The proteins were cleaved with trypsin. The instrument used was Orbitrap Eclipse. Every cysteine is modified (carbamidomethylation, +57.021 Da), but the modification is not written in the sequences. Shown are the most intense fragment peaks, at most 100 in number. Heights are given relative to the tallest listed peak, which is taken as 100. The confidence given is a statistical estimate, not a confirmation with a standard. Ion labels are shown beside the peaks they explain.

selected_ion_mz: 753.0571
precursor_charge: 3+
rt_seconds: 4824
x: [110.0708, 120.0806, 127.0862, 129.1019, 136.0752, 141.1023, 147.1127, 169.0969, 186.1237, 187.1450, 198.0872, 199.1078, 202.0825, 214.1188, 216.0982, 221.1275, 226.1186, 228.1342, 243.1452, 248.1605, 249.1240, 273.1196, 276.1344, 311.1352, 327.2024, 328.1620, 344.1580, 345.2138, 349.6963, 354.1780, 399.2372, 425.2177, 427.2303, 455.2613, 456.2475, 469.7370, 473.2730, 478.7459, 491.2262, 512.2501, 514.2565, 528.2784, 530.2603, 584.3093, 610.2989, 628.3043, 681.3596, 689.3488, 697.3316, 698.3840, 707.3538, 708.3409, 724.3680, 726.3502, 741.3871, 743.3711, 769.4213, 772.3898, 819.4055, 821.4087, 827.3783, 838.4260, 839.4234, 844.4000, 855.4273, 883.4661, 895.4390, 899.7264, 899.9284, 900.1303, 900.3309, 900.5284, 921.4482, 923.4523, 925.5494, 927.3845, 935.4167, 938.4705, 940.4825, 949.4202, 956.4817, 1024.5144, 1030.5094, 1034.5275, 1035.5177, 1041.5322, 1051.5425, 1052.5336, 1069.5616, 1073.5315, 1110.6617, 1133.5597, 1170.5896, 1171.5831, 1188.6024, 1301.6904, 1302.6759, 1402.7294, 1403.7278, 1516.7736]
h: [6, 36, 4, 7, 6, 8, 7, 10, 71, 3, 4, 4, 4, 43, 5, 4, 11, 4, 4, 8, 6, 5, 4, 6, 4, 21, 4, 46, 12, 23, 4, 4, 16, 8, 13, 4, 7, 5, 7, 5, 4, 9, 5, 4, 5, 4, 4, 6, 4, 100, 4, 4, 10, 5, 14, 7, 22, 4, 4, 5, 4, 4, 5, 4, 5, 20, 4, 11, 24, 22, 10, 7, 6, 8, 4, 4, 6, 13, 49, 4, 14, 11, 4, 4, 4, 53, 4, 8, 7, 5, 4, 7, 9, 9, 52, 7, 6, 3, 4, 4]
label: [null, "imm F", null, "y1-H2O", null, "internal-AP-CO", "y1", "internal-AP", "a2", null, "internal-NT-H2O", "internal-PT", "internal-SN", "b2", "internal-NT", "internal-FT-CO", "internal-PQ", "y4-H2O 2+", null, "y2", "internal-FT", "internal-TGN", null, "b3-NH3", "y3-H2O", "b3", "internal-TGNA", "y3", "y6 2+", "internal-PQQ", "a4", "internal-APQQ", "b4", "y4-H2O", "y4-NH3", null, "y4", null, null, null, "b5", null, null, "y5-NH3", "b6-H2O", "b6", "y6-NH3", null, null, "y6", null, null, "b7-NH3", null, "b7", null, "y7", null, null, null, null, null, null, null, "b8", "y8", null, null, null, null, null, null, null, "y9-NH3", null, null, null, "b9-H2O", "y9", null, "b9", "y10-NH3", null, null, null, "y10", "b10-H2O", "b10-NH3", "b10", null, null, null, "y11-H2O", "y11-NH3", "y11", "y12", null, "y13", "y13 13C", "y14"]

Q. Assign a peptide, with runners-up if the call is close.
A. NVNVSNLNTLFTGNAPQQPTK
Match probability: 99%

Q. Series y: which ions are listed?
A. y1, y2, y3, y4, y6, y7, y8, y9, y10, y11, y12, y13 and y14.

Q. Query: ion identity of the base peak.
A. The peak at m/z 698.3840 comes from y6, that is, the last 6 residues (PQQPTK), charge 1+.